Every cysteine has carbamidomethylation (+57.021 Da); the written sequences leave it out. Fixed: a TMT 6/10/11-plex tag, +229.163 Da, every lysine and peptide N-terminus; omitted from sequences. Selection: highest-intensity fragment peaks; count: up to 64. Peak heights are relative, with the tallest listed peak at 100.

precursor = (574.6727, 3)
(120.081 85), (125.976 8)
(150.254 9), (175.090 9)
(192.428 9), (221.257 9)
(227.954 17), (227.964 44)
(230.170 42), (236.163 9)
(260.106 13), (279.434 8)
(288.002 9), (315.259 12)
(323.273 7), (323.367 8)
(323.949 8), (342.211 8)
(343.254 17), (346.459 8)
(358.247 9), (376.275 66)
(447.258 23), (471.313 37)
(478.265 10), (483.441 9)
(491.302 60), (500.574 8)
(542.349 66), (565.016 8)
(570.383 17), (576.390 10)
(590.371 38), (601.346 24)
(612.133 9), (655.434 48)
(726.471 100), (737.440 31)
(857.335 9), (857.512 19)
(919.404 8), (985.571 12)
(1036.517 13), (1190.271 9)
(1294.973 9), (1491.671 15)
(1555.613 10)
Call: LQALAMQFVDK
Estimated confidence: 99%
Precursor mass error: +0.6 ppm
Matched intensity: 63%
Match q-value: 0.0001
Protein match: Eukaryotic translation initiation factor 3 subunit C (eIF3c, A1ZAX1)
Position in protein: 818-828
Species: Drosophila melanogaster
Observed mass: 1720.996 Da
Order taken from the database: none
Ion assignments: [(120.08, "Imm-F"), (230.17, "intact tag"), (260.11, "internal MQ"), (315.26, "a1"), (343.25, "b1"), (376.28, "y1"), (471.31, "b2"), (491.30, "y2"), (542.35, "b3"), (590.37, "y3"), (655.43, "b4"), (726.47, "b5"), (737.44, "y4"), (857.51, "b6"), (985.57, "b7")]

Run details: Sampled organism(s): Drosophila melanogaster. Recorded for this sample: material: embryos; time: 18-24 h after egg laying; extract: anti-HA immunoprecipitation; mixed conditions: BRWD3-HA IP and Oregon-R control IP, 3 replicates each. The proteins underwent trypsin digestion. Instrument: Orbitrap Fusion, HCD.